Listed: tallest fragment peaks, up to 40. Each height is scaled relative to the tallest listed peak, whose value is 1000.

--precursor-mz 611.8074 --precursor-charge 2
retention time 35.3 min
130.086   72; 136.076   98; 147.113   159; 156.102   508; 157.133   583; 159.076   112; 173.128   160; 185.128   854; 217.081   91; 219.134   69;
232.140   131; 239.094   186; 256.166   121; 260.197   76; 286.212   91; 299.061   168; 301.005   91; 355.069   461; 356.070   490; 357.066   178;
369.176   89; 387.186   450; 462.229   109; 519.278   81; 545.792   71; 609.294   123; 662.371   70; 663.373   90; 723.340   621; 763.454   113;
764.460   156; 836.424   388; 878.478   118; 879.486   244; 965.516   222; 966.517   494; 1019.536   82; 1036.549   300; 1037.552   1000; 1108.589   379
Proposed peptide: GEK(lac)INFTEGR [90%]
Chemical formula: C52H83N15O19
Monoisotopic mass: 1221.5990 Da
Precursor error: +1.0 ppm
Cleavages seen: 6 of 9
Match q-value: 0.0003
Neutral mass: 1221.600 Da
Interpreted peaks:
y2	232.14
y4	462.23
y5	609.29
y6	723.34
y7	836.42
y8	1036.55
b3	387.19
b3-H2O	369.18
a2	159.08

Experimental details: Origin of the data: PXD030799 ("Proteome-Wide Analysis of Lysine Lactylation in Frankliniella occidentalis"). organism=Frankliniella sp. BIOUG14947-G11. Conditions of this sample: material: whole insect; extract: anti-lactyllysine immunoaffinity enrichment. Digestion: trypsin. Recorded with HCD fragmentation (instrument: Q Exactive HF).